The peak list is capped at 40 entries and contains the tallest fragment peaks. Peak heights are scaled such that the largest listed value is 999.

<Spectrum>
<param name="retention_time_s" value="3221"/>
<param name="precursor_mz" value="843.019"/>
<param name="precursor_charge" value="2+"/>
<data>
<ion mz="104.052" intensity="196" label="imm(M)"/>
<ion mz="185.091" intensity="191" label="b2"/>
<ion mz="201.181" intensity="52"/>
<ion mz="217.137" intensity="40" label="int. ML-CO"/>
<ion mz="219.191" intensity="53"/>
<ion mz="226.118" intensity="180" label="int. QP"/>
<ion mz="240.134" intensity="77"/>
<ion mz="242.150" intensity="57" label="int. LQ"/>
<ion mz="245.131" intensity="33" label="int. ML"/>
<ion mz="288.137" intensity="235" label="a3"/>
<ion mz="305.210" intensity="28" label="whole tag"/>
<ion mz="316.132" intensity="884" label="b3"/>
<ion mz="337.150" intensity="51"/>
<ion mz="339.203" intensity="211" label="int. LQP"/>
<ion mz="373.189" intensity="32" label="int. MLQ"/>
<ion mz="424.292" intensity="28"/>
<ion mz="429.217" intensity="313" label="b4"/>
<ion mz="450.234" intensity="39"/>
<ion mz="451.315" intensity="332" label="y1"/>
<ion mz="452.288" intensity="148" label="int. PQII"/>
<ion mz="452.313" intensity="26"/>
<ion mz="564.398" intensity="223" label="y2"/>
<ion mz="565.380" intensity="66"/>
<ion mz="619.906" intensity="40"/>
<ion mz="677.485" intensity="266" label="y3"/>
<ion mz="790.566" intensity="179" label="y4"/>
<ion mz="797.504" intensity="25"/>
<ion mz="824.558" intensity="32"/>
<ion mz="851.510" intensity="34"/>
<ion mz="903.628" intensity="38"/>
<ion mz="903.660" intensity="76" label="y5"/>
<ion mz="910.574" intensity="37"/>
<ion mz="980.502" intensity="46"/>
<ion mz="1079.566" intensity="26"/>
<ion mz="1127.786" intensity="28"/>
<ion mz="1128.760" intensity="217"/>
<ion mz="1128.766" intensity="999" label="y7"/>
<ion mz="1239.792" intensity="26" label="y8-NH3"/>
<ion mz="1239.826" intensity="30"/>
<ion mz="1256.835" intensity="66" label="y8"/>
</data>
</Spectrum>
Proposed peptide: [Acetyl]-AAMLQPQIILLK[iTRAQ8plex], probability 99%
Mods: acetylation on the N-terminus and an iTRAQ 8-plex tag on K12; Formula: C71[13C]7H137N18[15N]O19S; Calculated mass: 1684.0264 Da; Explained intensity: 83%; Cleavages seen: 9 of 11; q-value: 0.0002; Protein: T-complex protein 1 subunit eta (Ahy_B07g088363, A0A444YEC9); Taxon: Arachis hypogaea; Observed mass: 1684.023 Da; Residues the ladder does not order: A1-A2, P6-Q7

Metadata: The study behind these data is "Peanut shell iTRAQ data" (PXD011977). The sample under study is from Arachis hypogaea. Conditions of this sample: run type: fraction series; material: shell; extract: high-pH reversed-phase peptide fraction; itraq channels: mixed treatment conditions. Digestion enzyme: trypsin. The experiment used TripleTOF 5600 as its mass spectrometer.